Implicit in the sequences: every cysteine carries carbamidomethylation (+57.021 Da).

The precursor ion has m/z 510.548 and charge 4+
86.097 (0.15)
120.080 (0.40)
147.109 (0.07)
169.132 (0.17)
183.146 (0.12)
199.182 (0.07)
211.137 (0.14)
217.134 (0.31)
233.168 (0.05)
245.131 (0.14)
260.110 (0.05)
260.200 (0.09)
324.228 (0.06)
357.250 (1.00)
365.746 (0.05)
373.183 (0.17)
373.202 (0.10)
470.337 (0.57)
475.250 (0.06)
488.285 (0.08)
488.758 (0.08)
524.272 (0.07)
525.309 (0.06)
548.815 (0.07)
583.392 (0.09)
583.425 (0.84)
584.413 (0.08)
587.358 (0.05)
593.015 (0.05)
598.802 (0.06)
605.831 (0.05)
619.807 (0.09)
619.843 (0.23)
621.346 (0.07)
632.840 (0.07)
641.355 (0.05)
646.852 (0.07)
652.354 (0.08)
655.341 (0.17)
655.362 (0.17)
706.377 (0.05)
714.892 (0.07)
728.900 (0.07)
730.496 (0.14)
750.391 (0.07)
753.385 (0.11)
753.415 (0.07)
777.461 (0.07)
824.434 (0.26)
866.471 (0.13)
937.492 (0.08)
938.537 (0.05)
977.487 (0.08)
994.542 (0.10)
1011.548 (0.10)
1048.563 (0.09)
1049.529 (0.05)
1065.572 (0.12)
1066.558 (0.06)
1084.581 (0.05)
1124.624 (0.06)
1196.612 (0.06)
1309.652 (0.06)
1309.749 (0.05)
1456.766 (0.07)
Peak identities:
260.200 y2 +IK
357.250 y3 +P
470.337 y4 +L
583.425 y5 +L
730.496 y6 +F
365.746 y6^2
777.461 y14^2
245.131 b2 +LM
373.183 b3 +Q
1011.548 b9
1124.624 b10 +L
619.843 b11^2 +N
655.341 b12^2 +A
1456.766 b13 +F
728.900 b13^2
646.852 b12-NH3^2
938.537 b17-NH3^2
217.134 a2
260.110 MQ internal
324.228 LLP internal
86.097 immonium L/I
120.080 immonium F
Potential peptides:
1) LMQITSLHSLNAFLLPIK [99%]
Mods: none | Calculated monoisotopic mass: 2038.1649 Da | Cleavages seen: 11 of 17 | Precursor neutral mass: 2038.163 Da | Order taken from the database: L1-M2, T5-S9, I17-K18

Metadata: The sample derives from Homo sapiens. Tryptic peptides from 4 µg cell lysate, injected onto 2 m monolithic silica C18 capillary column (100 µm i.d.), 8 h gradient at 500 nL/min, TripleTOF 5600. Sample conditions: material: induced pluripotent stem cells; strain: 32R1-P32. Digestion enzyme: trypsin. The experiment used TripleTOF 5600 as its mass spectrometer.